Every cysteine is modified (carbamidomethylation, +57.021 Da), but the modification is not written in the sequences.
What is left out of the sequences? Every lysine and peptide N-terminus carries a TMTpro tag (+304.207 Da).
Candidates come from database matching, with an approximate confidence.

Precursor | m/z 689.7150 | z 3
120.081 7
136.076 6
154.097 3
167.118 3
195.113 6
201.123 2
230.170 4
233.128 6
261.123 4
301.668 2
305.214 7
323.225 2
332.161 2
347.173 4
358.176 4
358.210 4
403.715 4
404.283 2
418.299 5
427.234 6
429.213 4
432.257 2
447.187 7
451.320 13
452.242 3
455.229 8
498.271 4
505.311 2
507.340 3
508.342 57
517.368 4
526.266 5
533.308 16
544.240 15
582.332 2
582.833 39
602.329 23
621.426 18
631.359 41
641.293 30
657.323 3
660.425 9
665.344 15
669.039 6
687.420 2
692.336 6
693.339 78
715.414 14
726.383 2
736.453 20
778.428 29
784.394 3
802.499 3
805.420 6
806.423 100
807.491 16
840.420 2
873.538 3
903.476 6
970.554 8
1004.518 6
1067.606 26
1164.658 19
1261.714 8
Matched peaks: y1 at 451.320, y2 at 508.342, y3 at 621.426, y4 at 736.453, y5 at 807.491, y6 at 970.554, y7 at 1067.606, y8 at 1164.658, y8^2 at 582.833, y9 at 1261.714, y9^2 at 631.359, b2 at 533.308, b3 at 693.339, b4 at 806.423, b5 at 903.476, a2 at 505.311, a3 at 665.344, a4 at 778.428, int. PP-28 at 167.118, int. PP at 195.113, int. PY-28 at 233.128, int. PY at 261.123, int. PYA at 332.161, int. PPY at 358.176, int. PPYA at 429.213, int. PYAD at 447.187, int. PPPY at 455.229, int. PPPYA at 526.266, int. PPYAD at 544.240, int. PPPYAD at 641.293, int. PPYADL at 657.323, Y immonium at 136.076, cleaved tag at 305.214
Assignment: PMCIPPPYADLGK, probability 99%
Monoisotopic mass: 2066.1190 Da | Share of listed intensity explained: 81% | Cleavages seen: 11 of 12 | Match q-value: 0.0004 | Source protein: Non-selective voltage-gated ion channel VDAC2 (Vdac2, Q60930) | Protein positions: 12-24 | Species: Mus musculus | Observed mass: 2066.123 Da

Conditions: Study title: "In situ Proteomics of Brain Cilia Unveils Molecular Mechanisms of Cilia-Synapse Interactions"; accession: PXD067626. The sample material stems from Mus musculus. Recorded for this sample: extract: streptavidin-enriched biotinylated proteins; fraction: fraction 9. The protease here was trypsin. Fragment ions were generated by HCD.